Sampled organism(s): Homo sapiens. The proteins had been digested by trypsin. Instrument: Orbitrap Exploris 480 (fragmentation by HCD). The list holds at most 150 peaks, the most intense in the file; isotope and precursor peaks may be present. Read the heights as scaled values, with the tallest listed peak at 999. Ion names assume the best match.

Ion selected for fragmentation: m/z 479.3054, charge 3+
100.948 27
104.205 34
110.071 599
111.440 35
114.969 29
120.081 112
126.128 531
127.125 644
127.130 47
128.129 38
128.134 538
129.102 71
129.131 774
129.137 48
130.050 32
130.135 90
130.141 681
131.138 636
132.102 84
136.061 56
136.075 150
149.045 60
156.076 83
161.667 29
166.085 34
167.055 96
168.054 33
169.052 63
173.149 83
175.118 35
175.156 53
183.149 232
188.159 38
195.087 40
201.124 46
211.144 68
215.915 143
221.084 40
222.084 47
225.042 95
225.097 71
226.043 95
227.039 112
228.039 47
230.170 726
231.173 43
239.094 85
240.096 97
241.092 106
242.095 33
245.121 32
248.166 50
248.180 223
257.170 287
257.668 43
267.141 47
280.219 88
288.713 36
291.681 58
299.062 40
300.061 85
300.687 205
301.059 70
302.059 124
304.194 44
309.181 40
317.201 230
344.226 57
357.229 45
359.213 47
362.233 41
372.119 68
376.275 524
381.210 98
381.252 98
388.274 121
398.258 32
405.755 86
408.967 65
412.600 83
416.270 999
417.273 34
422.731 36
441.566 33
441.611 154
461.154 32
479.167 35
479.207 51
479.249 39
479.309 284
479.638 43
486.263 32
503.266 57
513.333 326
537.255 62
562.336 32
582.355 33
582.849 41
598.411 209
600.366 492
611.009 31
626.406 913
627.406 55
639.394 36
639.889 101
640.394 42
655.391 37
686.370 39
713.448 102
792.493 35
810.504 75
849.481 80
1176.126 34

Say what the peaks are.
110.071 is imm. H, 126.128 is reporter ion, 127.125 is reporter ion, 127.130 is reporter ion, 128.129 is reporter ion, 128.134 is reporter ion, 129.131 is reporter ion, 129.137 is reporter ion, 130.135 is reporter ion, 130.141 is reporter ion, 131.138 is reporter ion, 183.149 is internal PL-CO, 201.124 is internal IS, 211.144 is internal PL, 225.097 is internal SH, 230.170 is whole tag, 231.173 is whole tag isotope, 257.170 is y2^2+, 291.681 is y3-H2O^2+, 300.687 is y3^2+, 317.201 is b1, 357.229 is y4^2+, 376.275 is y1, 388.274 is a2, 398.258 is b2-H2O, 405.755 is y5^2+, 416.270 is b2, 417.273 is b2 isotope, 479.309 is precursor^3+, 513.333 is y2, 582.355 is y3-H2O, 598.411 is a4, 600.366 is y3, 626.406 is b4, 627.406 is b4 isotope, 713.448 is y4, 792.493 is y5-H2O, 810.504 is y5

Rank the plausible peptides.
[TMT6plex]-SVPLPISHK[TMT6plex]
How sure: secure, 99%